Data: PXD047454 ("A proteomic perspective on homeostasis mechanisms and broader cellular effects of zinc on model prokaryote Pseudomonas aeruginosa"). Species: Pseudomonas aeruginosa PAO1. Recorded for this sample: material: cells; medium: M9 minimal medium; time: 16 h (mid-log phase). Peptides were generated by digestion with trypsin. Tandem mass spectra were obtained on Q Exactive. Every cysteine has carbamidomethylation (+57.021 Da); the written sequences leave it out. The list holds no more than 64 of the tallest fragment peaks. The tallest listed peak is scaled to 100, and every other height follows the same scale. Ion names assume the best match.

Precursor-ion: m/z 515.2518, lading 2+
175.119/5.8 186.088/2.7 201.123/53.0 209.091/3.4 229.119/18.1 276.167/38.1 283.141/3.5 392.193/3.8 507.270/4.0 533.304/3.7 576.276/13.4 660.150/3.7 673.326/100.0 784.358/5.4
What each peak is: 175.119 (y1), 186.088 (int. GQ), 201.123 (a2), 229.119 (b2), 276.167 (y2), 283.141 (int. QPG), 392.193 (y7-H2O++), 576.276 (y5), 673.326 (y6), 784.358 (y7-NH3)
Interpretation: DLQPGQDTR
Confidence: confident, 99%
PTMs: none
Molecular formula: C41H68N14O17
Precursor error: +0.3 ppm
Matched intensity: 94%
Cleavages seen: 5 of 8
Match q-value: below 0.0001
Observed mass: 1028.489 Da
Stretches of unproven order: D1-L2, G5-D7